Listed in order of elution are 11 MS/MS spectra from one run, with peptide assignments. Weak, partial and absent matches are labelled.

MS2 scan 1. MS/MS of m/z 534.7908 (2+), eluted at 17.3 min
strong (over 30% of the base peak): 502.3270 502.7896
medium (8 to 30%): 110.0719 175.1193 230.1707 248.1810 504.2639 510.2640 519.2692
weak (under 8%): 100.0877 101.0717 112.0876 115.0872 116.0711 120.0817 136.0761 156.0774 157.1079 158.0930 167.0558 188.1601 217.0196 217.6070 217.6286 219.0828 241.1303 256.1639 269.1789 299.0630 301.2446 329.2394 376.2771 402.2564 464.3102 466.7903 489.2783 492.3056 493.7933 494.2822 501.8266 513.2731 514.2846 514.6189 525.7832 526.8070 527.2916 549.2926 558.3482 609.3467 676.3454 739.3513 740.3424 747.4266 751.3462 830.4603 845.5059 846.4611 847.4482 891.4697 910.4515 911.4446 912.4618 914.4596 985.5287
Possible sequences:
1. [TMT6plex]-VYPSAM[Oxidation]R (0.90)
Identified fragments:
y1+: 175.1193
y6+: 740.3424
b1+: 329.2394
b2+: 492.3056
b5+: 747.4266
y1-H2O+: 157.1079
y1-NH3+: 158.0930
y6-CH4SO+: 676.3454
b6-CH4SO+: 830.4603
a1+: 301.2446
a2+: 464.3102
precursor-CH4SO++: 502.7896
precursor-H2O++: 525.7832
imm. R-NH3: 112.0876
imm. Y: 136.0761
intact tag: 230.1707

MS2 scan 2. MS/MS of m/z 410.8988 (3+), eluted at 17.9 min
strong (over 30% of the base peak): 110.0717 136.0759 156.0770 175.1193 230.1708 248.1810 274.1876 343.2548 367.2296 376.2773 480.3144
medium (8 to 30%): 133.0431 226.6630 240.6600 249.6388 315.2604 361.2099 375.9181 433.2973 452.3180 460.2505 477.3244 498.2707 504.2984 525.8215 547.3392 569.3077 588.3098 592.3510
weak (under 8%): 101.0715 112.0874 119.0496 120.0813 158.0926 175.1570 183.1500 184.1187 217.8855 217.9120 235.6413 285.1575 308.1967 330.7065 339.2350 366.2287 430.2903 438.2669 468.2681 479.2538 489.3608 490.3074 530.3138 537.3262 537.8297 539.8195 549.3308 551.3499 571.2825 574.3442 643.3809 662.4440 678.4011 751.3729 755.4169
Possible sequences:
1. [TMT6plex]-IHYQADVR (0.99)
Identified fragments:
y1+: 175.1193
y2+: 274.1876
y4+: 460.2505
y5+: 588.3098
y6+: 751.3729
b1+: 343.2548
b2+: 480.3144
b2++: 240.6600
b3+: 643.3809
b6++: 479.2538
y1-NH3+: 158.0926
y5-NH3+: 571.2825
a1+: 315.2604
a2+: 452.3180
imm. Q: 101.0715
imm. H: 110.0717
imm. R-NH3: 112.0874
imm. Y: 136.0759
intact tag: 230.1708

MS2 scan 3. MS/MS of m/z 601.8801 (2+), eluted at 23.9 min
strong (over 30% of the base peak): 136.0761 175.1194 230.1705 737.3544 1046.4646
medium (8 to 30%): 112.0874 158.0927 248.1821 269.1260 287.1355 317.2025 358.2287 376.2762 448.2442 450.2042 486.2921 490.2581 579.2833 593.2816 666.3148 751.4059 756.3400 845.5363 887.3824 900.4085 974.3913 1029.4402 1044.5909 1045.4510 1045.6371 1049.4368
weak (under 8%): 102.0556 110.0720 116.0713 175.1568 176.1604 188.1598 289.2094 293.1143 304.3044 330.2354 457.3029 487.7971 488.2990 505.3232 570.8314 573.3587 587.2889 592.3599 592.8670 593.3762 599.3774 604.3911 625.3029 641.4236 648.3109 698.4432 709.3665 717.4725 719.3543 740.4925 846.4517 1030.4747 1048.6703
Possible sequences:
1. [TMT6plex]-AQGLVEK[TMT6plex] (0.70)
2. [TMT6plex]-QAGLVEK[TMT6plex] (0.10)
The order of two neighbouring residues is in doubt.
Identified fragments, taking the likeliest candidate:
y1+: 376.2762
y2+: 505.3232
y3+: 604.3911
y4+: 717.4725
b3+: 486.2921
b4+: 599.3774
b5+: 698.4432
y2-NH3+: 488.2990
precursor-NH3++: 593.3762
imm. E: 102.0556
intact tag: 230.1705
Further peaks fit a co-eluting peptide: [TMT6plex]-SMMSAYER, charge 2, m/z 602.29; its peaks: y1+ 175.1194, b2+ 448.2442, b3+ 579.2833, y5+ 625.3029, b5+ 737.3544, y6+ 756.3400, y7+ 887.3824

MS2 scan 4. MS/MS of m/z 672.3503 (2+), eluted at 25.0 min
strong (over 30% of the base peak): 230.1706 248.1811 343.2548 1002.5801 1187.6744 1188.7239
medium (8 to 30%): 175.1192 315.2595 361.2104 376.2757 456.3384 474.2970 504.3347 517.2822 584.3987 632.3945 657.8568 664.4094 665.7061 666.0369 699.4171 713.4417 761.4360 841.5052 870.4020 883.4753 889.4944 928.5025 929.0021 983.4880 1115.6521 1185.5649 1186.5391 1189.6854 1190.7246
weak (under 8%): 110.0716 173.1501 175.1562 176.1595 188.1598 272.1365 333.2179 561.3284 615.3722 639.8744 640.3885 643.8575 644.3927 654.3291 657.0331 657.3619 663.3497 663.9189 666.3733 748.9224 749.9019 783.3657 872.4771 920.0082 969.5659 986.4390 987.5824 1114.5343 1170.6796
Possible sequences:
1. [TMT6plex]-MLSSC[Carbamidomethyl]C[Carbamidomethyl]K[TMT6plex] (0.90)
Identified fragments:
y1+: 376.2757
y4+: 783.3657
y5+: 870.4020
y6+: 983.4880
b1+: 361.2104
b2+: 474.2970
b3+: 561.3284
a1+: 333.2179
precursor-H2O++: 663.3497
intact tag: 230.1706
Further peaks fit a co-eluting peptide: [TMT6plex]-IIQEQQK[TMT6plex], charge 2, m/z 672.92; its peaks: b2+ 456.3384, y2+ 504.3347, b3+ 584.3987, y3+ 632.3945, b4+ 713.4417, y4+ 761.4360, y5+ 889.4944, y6+ 1002.5801

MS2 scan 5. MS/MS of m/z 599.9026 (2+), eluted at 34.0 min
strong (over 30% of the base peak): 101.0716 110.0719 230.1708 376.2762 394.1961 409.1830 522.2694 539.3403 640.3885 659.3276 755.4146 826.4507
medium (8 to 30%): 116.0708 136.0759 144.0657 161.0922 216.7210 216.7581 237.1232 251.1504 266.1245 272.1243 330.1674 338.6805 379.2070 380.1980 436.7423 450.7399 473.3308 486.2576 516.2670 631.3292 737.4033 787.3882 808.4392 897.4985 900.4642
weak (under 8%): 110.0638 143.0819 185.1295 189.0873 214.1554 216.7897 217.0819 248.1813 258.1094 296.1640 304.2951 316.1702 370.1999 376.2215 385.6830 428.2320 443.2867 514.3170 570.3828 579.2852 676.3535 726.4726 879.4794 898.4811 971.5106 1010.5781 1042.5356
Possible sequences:
1. [TMT6plex]-NVAVIPK[TMT6plex] (0.90)
Identified fragments:
y1+: 376.2762
y2+: 473.3308
b2+: 443.2867
b3+: 514.3170
b5+: 726.4726
intact tag: 230.1708

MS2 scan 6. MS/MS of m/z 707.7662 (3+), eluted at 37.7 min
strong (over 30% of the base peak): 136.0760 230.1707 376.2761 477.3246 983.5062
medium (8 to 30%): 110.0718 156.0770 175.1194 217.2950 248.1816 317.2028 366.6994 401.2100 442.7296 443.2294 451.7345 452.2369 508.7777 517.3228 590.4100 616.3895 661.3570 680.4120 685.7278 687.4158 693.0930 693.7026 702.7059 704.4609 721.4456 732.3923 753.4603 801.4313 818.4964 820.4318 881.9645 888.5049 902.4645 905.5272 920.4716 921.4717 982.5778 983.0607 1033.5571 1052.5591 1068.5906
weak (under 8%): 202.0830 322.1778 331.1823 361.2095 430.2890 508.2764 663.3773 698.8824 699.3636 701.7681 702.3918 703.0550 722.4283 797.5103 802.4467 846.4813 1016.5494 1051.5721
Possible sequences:
1. [TMT6plex]-SLSVPAAGTAK[TMT6plex]PPTLPR (0.90)
Identified fragments:
y1+: 175.1194
y6+: 680.4120
y13++: 753.4603
b1+: 317.2028
b2+: 430.2890
b3+: 517.3228
b4+: 616.3895
b11++: 721.4456
b13++: 818.4964
y6-NH3+: 663.3773
precursor-H2O+++: 701.7681
intact tag: 230.1707

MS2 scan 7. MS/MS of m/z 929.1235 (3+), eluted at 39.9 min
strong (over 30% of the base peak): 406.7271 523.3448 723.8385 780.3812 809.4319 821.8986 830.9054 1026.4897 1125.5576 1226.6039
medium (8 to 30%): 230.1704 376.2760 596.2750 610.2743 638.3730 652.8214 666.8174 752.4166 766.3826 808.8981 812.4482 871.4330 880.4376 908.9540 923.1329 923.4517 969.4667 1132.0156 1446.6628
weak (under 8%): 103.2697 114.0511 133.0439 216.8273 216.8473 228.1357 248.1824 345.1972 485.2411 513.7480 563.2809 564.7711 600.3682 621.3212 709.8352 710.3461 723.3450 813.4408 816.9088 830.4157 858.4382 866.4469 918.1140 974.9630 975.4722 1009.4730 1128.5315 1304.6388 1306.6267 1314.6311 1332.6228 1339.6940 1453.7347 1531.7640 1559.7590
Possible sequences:
1. [TMT6plex]-DRVPDSC[Carbamidomethyl]C[Carbamidomethyl]INITVGC[Carbamidomethyl]GNDFK[TMT6plex] (0.99)
Identified fragments:
y1+: 376.2760
y2+: 523.3448
y3+: 638.3730
y4+: 752.4166
y5+: 809.4319
y6+: 969.4667
y6++: 485.2411
y7+: 1026.4897
y7++: 513.7480
y8+: 1125.5576
y8++: 563.2809
y9+: 1226.6039
y10+: 1339.6940
y11+: 1453.7347
b1+: 345.1972
b3+: 600.3682
b5+: 812.4482
b5++: 406.7271
b8++: 610.2743
b9+: 1332.6228
b9++: 666.8174
b10+: 1446.6628
b10++: 723.8385
b11+: 1559.7590
b11++: 780.3812
b12++: 830.9054
b13++: 880.4376
b14++: 908.9540
b18++: 1132.0156
b12-H2O++: 821.8986
b13-H2O++: 871.4330
a9+: 1304.6388
a11+: 1531.7640
precursor-NH3+++: 923.4517
int(IN): 228.1357
imm. C(cam): 133.0439
intact tag: 230.1704

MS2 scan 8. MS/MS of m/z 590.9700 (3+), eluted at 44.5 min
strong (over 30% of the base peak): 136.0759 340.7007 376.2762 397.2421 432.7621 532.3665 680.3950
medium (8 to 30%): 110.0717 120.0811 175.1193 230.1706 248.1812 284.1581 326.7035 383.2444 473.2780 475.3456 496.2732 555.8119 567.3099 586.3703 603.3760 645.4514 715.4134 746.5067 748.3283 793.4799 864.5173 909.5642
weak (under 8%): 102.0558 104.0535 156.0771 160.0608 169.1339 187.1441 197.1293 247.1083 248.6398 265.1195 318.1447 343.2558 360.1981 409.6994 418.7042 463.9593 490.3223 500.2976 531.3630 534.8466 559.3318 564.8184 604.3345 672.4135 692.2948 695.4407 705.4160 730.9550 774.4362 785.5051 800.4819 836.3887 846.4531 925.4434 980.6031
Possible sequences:
1. [TMT6plex]-YDGSTTAMEILQGR (0.90)
Identified fragments:
y1+: 175.1193
y3+: 360.1981
y4+: 473.2780
y5+: 586.3703
y6+: 715.4134
y7+: 846.4531
b7+: 925.4434
b6-H2O+: 836.3887
imm. E: 102.0558
imm. M: 104.0535
imm. Y: 136.0759
intact tag: 230.1706
Further peaks fit a co-eluting peptide: [TMT6plex]-EHALLAYTLGVK[TMT6plex], charge 3, m/z 591.69; its peaks: y1+ 376.2762, y2+ 475.3456, b2+ 496.2732, y3+ 532.3665, b3+ 567.3099, y4+ 645.4514, b4+ 680.3950, b5+ 793.4799, b6+ 864.5173, y6+ 909.5642, y7+ 980.6031

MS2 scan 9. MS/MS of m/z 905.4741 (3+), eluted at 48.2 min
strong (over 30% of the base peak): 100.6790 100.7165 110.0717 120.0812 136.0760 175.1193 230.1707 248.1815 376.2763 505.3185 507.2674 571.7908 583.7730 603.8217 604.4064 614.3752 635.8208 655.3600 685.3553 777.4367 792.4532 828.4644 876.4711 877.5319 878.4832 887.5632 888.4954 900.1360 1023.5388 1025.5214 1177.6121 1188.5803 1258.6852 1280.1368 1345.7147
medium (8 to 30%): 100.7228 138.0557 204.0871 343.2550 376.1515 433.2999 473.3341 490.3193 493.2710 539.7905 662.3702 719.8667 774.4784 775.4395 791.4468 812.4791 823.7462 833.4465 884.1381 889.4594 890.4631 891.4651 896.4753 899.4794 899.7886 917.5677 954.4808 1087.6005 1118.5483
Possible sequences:
1. [TMT6plex]-GLTM[Oxidation]LDHEQVSPEDLGAQFLIR (0.85)
Identified fragments:
y1+: 175.1193
y8+: 917.5677
y11+: 1258.6852
y12+: 1345.7147
b6+: 876.4711
b7++: 507.2674
b8++: 571.7908
b9++: 635.8208
b10++: 685.3553
y18-NH3++: 1025.5214
b6-CH4SO+: 812.4791
b11-H2O++: 719.8667
a3+: 473.3341
precursor-CH4SO+++: 884.1381
precursor-H2O+++: 899.4794
int(M[Oxidation]LD): 376.1515
imm. H: 110.0717
imm. F: 120.0812
intact tag: 230.1707

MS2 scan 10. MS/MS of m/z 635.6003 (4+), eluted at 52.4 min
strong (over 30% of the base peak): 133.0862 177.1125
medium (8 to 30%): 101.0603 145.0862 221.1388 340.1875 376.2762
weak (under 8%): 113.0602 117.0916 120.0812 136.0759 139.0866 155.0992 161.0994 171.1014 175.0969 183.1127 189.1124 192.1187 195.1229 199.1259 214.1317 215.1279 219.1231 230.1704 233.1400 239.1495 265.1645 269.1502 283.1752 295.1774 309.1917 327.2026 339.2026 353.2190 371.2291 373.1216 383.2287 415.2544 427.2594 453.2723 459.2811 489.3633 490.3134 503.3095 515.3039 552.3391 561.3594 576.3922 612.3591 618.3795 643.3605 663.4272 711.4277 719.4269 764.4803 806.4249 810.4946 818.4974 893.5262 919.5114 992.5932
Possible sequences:
1. [TMT6plex]-VADPVVTFC[Carbamidomethyl]ETVVETSSLK[TMT6plex] (0.90)
Identified fragments:
y1+: 376.2762
y2+: 489.3633
y3+: 576.3922
y4+: 663.4272
y5+: 764.4803
y6+: 893.5262
y7+: 992.5932
b3+: 515.3039
b4+: 612.3591
b5+: 711.4277
b6+: 810.4946
y12-NH3++: 806.4249
imm. F: 120.0812
intact tag: 230.1704

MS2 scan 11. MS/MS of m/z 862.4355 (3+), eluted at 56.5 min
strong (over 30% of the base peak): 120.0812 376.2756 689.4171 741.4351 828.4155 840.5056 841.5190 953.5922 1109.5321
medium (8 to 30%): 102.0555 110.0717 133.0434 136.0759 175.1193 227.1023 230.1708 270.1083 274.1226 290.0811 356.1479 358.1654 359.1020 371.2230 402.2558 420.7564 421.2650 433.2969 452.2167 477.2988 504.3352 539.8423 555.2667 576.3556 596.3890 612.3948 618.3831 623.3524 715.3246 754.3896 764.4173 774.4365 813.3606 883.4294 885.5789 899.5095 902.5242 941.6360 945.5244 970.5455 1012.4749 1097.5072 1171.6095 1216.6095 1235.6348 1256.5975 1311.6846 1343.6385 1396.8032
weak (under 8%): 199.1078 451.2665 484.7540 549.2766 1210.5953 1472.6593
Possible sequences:
1. [TMT6plex]-ATPIEVLC[Carbamidomethyl]ESFPEEMATYLR (0.99)
Identified fragments:
y1+: 175.1193
y3+: 451.2665
y5+: 623.3524
y6+: 754.3896
y7+: 883.4294
y8+: 1012.4749
y9+: 1109.5321
y9++: 555.2667
y10+: 1256.5975
y11+: 1343.6385
y12+: 1472.6593
b2+: 402.2558
b4+: 612.3948
b5+: 741.4351
b6+: 840.5056
b7+: 953.5922
b10-H2O+: 1311.6846
int(TP): 199.1078
int(PE): 227.1023
int(LC[Carbamidomethyl]): 274.1226
int(C[Carbamidomethyl]E): 290.0811
int(PEE): 356.1479
imm. E: 102.0555
imm. F: 120.0812
imm. C(cam): 133.0434
imm. Y: 136.0759
intact tag: 230.1708

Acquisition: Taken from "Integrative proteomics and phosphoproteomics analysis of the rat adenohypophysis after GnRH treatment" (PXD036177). Sample from Rattus norvegicus. The sample: material: adenohypophysis; multiplexed conditions: negative control and GnRH (gonadorelin) treated. The proteins had been digested by trypsin. Fragmentation was carried out by HCD, with Q Exactive HF as the instrument.